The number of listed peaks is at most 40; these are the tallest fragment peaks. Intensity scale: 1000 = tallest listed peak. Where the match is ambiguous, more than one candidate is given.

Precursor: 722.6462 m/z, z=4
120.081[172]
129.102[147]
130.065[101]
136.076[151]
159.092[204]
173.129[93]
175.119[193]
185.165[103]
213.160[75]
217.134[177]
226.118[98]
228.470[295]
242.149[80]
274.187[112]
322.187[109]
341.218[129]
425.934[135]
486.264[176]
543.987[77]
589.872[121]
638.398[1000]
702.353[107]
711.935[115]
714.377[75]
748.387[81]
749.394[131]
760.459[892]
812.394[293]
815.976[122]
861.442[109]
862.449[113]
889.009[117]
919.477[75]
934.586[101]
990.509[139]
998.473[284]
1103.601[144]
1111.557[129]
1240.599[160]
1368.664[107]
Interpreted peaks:
| m/z | ion |
|---|---|
| 175.119 | y1 +R |
| 589.872 | y11++ |
| 638.398 | y12++ +P |
| 425.934 | y12+++ |
| 711.935 | y13++ +F |
| 760.459 | y14++ +P |
| 889.009 | y16++ +EQ |
| 812.394 | b6 |
| 998.473 | b7 +W |
| 1111.557 | b8 +L |
| 1240.599 | b9 +E |
| 1368.664 | b10 +Q |
| 934.586 | y8-NH3 |
| 815.976 | y15-NH3++ |
| 226.118 | int QP |
| 120.081 | immonium F |
| 136.076 | immonium Y |
| 159.092 | immonium W |
Candidate sequences:
1. YRTYLDWLEQPFPGAVPSLRPLLR - 90%
Modifications: none
Formula: C137H207N35O34
Precursor mass error: +0.4 ppm
Source protein: Membrane-bound acylglycerophosphatidylinositol O-acyltransferase MBOAT7 (MBOAT7, Q96N66)
Organism: Homo sapiens

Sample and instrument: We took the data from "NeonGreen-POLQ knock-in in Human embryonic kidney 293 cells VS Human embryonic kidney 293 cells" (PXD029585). The sample material stems from Homo sapiens. The sample: strain: HEK-293T; material: nuclear extract; extract: mNeonGreen-Trap immunoprecipitation. The digesting enzyme was trypsin. The measurements used Orbitrap Exploris 480 as the mass spectrometer and HCD for fragmentation.